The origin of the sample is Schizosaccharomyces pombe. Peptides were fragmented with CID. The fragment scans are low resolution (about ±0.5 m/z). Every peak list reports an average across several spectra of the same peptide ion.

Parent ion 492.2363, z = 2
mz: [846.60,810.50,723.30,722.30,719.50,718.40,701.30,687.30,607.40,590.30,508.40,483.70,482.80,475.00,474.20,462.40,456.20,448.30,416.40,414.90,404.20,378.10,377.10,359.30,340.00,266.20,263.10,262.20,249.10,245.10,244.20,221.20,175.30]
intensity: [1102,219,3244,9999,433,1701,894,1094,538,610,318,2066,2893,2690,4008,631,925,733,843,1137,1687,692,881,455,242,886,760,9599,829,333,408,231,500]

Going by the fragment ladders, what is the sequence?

Precursor record: m/z 492.2363 | charge 2+ | neutral mass 982.458 Da.

y series, C-terminal end first, starting from the mass of water plus a proton (19.018):
y1 175.30: +156.28 = R
y2 262.20: +86.90 = S
y 718.40: +456.20 = an open gap
y 846.60: +128.20 = K/Q
Interval from the last y ion to the full peptide (MH+): 136.87 = H

The b ions, taken from the N-terminus, build up from a proton (1.007):
b2 266.20: +265.19 = perhaps H + K/Q (order unknown)
b4 508.40: +242.20 = perhaps E + L/I, or K/Q + N (order unknown)
b5 607.40: +99.00 = V
b6 722.30: +114.90 = D
From: last b ion; to: whole peptide (MH+ - H2O); difference: 243.15 = perhaps D + K/Q, or E + N, or G + W, or R + S (order unknown)

Result: H(K/Q){242.20}VDSR, incomplete where a mass is shown.

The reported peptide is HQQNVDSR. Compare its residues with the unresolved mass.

242.20: QN, 242.102 by calculation
Calculated mass 982.458 Da; observed 982.458 Da.

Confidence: confident
Assigned peaks: y(1) +R 175.30, y(2) +S 262.20, y(6) 718.40, y(7) +Q 846.60, b(2) +HQ 266.20, b(4) +QN 508.40, b(5) +V 607.40, b(6) +D 722.30, y(2)-18 244.20, y(3)-18 359.30, y(6)-17 701.30, y(7)-18^2+ 414.90, b(2)-17 249.10, y(3) or b(3)-17 377.10, y(6) isotope 719.50, b(6) isotope 723.30